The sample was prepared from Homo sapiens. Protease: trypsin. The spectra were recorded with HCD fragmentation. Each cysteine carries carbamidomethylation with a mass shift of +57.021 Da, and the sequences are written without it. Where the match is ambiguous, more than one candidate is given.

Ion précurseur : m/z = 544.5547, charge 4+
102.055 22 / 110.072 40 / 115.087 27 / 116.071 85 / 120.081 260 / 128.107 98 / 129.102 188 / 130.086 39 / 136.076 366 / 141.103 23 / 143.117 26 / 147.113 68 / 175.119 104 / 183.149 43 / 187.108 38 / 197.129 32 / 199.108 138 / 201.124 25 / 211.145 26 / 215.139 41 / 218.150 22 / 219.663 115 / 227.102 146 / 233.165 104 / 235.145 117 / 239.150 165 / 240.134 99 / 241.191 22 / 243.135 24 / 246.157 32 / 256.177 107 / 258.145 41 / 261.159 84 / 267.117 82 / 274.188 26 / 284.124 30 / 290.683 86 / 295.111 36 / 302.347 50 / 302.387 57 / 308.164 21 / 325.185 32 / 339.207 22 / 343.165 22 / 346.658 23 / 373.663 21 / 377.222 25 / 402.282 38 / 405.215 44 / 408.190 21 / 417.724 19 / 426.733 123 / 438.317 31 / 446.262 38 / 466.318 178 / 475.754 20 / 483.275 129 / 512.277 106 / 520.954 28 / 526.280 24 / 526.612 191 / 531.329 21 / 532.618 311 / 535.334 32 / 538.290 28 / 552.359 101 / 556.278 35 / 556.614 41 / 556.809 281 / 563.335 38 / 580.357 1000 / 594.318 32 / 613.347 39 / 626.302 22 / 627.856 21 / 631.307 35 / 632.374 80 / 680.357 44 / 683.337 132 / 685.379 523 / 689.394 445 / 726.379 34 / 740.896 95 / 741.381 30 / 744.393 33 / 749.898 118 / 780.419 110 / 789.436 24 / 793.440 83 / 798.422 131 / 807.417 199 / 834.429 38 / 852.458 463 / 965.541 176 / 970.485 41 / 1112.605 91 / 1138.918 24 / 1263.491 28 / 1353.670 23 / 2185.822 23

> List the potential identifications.
VRPLNPEGSLFLYGTEKVR - confident, 99%

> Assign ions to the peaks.
102.055 imm. E
120.081 b2-NH3²⁺
136.076 imm. Y
175.119 y1
183.149 PL-CO internal
199.108 PE-CO internal
201.124 SL internal
211.145 PL internal
227.102 PE internal
233.165 LF-CO internal
239.150 b2-NH3
240.134 EK-H2O internal
256.177 b2
258.145 EK internal
261.159 LF internal
274.188 y2
284.124 PEG internal
290.683 b5²⁺
325.185 PLN internal
339.207 b6²⁺
402.282 y3
405.215 GSLF internal
417.724 y7-H2O²⁺
426.733 y7²⁺
438.317 a4
466.318 b4
475.754 b9²⁺
483.275 y8²⁺
531.329 y4
532.618 y14³⁺
552.359 a5
556.809 y9²⁺
563.335 b5-NH3
580.357 b5
613.347 y10²⁺
631.307 PEGSLF internal
632.374 y5
685.379 y12²⁺
689.394 y6
740.896 y13-H2O²⁺
741.381 y13-NH3²⁺
749.898 y13²⁺
789.436 b7-NH3
798.422 y14²⁺
852.458 y7
965.541 y8
1112.605 y9

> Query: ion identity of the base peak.
m/z 580.357 = b5; the first 5 residues (VRPLN), charge 1+.

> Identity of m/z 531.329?
The peak at m/z 531.329 belongs to y4, i.e. the last 4 residues (EKVR), charge 1+.